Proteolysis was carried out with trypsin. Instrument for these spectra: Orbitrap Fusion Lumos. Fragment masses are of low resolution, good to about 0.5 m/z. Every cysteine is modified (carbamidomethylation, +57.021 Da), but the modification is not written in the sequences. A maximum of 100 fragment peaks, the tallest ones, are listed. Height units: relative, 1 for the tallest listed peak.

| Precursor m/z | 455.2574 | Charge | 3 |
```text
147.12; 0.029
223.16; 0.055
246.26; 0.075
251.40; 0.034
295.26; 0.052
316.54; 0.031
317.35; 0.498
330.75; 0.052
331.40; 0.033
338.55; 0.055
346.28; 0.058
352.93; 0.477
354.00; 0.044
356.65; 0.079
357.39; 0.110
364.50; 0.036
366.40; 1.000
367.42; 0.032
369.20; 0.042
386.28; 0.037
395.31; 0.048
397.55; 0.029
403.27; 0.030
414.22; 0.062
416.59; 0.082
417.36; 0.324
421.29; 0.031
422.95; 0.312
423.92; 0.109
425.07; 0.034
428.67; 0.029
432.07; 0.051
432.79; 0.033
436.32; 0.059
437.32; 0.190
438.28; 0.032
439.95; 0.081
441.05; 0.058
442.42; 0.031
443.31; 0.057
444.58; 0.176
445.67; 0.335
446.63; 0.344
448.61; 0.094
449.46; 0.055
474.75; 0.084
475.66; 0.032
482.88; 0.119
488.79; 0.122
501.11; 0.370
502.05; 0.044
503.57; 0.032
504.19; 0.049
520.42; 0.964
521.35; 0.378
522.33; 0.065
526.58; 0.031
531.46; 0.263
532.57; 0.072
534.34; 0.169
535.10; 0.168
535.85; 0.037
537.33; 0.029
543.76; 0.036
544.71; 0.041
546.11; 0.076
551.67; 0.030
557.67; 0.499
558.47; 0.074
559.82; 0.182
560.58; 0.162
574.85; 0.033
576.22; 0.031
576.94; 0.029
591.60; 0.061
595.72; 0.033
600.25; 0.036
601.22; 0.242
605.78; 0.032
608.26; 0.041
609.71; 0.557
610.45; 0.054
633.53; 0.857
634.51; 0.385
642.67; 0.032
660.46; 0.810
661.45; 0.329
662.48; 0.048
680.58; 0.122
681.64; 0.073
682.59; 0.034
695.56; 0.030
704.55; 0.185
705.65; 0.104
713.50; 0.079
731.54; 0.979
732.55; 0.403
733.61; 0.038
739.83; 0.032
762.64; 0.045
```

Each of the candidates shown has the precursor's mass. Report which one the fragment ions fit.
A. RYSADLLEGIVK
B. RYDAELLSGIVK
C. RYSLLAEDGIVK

Result: C, RYSLLAEDGIVK. b and y ions matched: 11 for A, 8 for B and 20 for C.

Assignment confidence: 0.99
Annotated peaks: 246.26 = y2 | 317.35 = b5++ | 352.93 = b6++ | 357.39 = y7-H2O++ | 366.40 = y7++ | 417.36 = b7++ | 422.95 = y8++ | 474.75 = b8++ | 520.42 = b4 | 521.35 = b4 isotope | 531.46 = y5 | 532.57 = y5 isotope | 559.82 = b10++ | 609.71 = b11++ | 633.53 = b5 | 634.51 = b5 isotope | 660.46 = y6 | 661.45 = y6 isotope | 704.55 = b6 | 705.65 = b6 isotope | 731.54 = y7 | 732.55 = y7 isotope